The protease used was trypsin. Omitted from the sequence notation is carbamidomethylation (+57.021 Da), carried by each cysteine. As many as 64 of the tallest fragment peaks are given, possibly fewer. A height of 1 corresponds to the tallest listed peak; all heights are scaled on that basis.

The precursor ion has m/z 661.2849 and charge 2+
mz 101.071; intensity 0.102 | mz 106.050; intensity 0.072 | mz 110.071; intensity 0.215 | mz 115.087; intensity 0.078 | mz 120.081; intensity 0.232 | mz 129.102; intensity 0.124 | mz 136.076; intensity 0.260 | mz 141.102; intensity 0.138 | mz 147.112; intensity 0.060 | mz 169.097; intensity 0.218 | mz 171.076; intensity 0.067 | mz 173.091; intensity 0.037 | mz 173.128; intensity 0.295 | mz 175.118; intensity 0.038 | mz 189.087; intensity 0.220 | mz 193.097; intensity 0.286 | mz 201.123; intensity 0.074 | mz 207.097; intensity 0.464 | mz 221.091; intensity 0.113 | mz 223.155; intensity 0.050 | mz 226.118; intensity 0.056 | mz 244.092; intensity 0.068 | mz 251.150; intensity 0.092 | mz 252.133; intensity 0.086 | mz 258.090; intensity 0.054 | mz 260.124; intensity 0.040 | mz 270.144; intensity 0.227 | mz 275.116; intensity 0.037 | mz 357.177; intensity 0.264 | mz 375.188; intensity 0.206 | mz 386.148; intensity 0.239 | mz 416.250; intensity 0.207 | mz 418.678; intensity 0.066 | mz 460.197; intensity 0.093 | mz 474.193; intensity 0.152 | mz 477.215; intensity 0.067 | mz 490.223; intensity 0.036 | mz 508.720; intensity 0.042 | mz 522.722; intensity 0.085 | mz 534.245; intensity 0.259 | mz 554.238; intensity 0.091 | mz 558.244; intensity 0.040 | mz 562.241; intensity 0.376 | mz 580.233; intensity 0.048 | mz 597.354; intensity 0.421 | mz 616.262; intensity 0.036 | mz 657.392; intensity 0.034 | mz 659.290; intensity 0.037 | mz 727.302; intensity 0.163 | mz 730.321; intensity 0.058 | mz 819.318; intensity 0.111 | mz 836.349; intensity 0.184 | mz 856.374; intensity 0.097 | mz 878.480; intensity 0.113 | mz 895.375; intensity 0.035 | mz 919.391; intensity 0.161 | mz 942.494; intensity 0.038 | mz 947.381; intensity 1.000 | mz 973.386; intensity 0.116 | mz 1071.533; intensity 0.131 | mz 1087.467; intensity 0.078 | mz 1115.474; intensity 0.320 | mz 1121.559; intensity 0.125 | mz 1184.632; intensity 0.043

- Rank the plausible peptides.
  GYFGHPCQPATS (high)

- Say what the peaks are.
  101.071 [immonium Q]; 106.050 [y1]; 110.071 [immonium H]; 120.081 [immonium F]; 136.076 [immonium Y]; 141.102 [int. PA-28]; 169.097 [int. PA]; 173.091 [int. AT]; 189.087 [y2-18]; 193.097 [a2]; 207.097 [y2]; 221.091 [b2]; 226.118 [int. QP]; 252.133 [int. PAT-18]; 258.090 [int. PC]; 260.124 [y3-18]; 270.144 [int. PAT]; 357.177 [y4-18]; 375.188 [y4]; 386.148 [int. PCQ]; 474.193 [b8^2+]; 522.722 [b9^2+]; 534.245 [a5]; 554.238 [int. PCQPA]; 558.244 [b10^2+]; 562.241 [b5]; 659.290 [b6]; 819.318 [b7]; 919.391 [a8]; 947.381 [b8]; 1115.474 [b10]

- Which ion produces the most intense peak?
  That's b8 at m/z 947.381, in other words the first 8 residues (GYFGHPCQ), charge 1+.

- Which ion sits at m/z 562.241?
  The identity of the m/z 562.241 peak is b5: the first 5 residues (GYFGH), charge 1+.

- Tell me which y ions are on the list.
  y1, y2 and y4.

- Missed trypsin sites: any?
  None present.